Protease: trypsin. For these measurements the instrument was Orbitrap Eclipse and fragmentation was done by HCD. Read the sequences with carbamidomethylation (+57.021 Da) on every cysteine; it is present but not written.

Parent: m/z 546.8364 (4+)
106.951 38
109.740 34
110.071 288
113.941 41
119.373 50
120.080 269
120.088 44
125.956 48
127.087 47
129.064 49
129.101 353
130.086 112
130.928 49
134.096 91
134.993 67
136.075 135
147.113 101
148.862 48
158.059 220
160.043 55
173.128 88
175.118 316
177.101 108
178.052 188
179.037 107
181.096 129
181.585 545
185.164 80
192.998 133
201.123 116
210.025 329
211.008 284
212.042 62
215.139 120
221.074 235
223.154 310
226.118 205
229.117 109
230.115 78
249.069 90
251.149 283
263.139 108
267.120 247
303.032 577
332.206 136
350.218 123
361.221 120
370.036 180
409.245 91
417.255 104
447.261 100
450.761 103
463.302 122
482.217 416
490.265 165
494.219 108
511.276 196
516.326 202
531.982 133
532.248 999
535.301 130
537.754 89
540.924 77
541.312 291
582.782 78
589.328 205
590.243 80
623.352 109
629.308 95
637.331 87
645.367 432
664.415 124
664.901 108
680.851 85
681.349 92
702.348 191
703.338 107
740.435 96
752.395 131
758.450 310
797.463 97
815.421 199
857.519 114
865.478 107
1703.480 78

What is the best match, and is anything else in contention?
  HIVLKPPTIVTQVIEVNKR (prob. 0.99)

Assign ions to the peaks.
immonium H 110.071
y1 175.118
a2 223.154
b2 251.149
b3-H2O 332.206
b3 350.218
int(PPTI) 409.245
y3 417.255
b4 463.302
y4 516.326
y14(3+) 531.982
y9-NH3(2+) 535.301
y5 645.367
b12(2+) 664.415
y6-H2O 740.435
y6 758.450
y14(2+) 797.463
y7 857.519

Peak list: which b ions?
b2, b3, b4 and b12.

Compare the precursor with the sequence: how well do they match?
The theoretical value, m/z 546.8361, yields a relative error of +0.5 ppm.

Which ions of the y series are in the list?
y1, y3, y4, y5, y6, y7 and y14.